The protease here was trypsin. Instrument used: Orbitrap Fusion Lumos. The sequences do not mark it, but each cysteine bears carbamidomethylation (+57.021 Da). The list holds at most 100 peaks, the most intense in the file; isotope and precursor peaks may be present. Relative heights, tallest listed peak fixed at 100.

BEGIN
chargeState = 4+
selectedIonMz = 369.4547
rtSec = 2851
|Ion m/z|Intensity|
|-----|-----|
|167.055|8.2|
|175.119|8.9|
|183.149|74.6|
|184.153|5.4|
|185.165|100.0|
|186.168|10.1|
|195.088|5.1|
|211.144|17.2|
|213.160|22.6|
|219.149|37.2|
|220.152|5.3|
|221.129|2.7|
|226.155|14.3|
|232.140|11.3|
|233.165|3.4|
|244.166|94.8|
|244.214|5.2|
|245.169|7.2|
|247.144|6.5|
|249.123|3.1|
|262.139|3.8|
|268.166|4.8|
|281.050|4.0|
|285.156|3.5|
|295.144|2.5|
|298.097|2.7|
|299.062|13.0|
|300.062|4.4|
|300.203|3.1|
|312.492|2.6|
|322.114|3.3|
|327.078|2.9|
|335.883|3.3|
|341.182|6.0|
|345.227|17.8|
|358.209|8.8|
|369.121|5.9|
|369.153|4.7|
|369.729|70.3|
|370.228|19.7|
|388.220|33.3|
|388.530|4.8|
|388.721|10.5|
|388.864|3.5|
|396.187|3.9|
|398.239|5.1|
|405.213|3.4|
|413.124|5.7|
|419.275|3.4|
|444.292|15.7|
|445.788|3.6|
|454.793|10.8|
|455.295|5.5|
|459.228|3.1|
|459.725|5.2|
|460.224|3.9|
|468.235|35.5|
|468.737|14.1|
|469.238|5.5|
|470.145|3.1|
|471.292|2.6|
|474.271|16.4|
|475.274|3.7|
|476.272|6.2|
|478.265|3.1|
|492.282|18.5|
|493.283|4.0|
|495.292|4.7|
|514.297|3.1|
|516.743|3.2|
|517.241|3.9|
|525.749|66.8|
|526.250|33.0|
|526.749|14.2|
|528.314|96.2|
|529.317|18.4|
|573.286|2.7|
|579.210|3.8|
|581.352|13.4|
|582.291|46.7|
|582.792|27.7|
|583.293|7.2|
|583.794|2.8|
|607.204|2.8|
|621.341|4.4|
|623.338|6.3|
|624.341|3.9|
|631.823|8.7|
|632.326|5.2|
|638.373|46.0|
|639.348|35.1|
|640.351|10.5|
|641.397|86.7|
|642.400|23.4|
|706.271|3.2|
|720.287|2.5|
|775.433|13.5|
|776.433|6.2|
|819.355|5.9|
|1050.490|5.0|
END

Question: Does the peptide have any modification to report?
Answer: No modification to report.

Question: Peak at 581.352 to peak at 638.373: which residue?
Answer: Gap: 57.021 | Match: glycine (G) | Residue mass: 57.021

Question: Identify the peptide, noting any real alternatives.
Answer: VIVIDCHGHVLGR (near certain, 99%)

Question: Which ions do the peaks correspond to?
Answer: 175.12 [y1] | 185.17 [a2] | 186.17 [a2 M+1] | 213.16 [b2] | 232.14 [y2] | 312.49 [y8^3] | 345.23 [y3] | 388.22 [y7^2] | 388.53 [y10^3] | 388.72 [y7^2 M+1] | 388.86 [y10^3 M+1] | 413.12 [int(DCH)] | 444.29 [y4] | 459.73 [y8-NH3^2] | 460.22 [y8-NH3^2 M+1] | 468.24 [y8^2] | 468.74 [y8^2 M+1] | 469.24 [y8^2 M+2] | 470.15 [int(DCHG)] | 516.74 [y9-H2O^2] | 517.24 [y9-H2O^2 M+1] | 525.75 [y9^2] | 526.25 [y9^2 M+1] | 526.75 [y9^2 M+2] | 573.29 [y10-H2O^2] | 581.35 [y5] | 582.29 [y10^2] | 582.79 [y10^2 M+1] | 583.29 [y10^2 M+2] | 583.79 [y10^2 M+3] | 621.34 [y6-NH3] | 631.82 [y11^2] | 632.33 [y11^2 M+1] | 638.37 [y6] | 775.43 [y7] | 776.43 [y7 M+1] | 1050.49 [y9]

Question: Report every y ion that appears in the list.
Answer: y1, y2, y3, y4, y5, y6, y7, y8, y9, y10 and y11.

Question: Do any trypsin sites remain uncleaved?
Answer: No, none.

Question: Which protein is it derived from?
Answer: 60S ribosomal protein L16-B, putative (EHI_095610, C4M8M3), residues 4 to 16; it is shared, with other genes numbering 1.

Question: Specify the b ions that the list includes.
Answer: b2.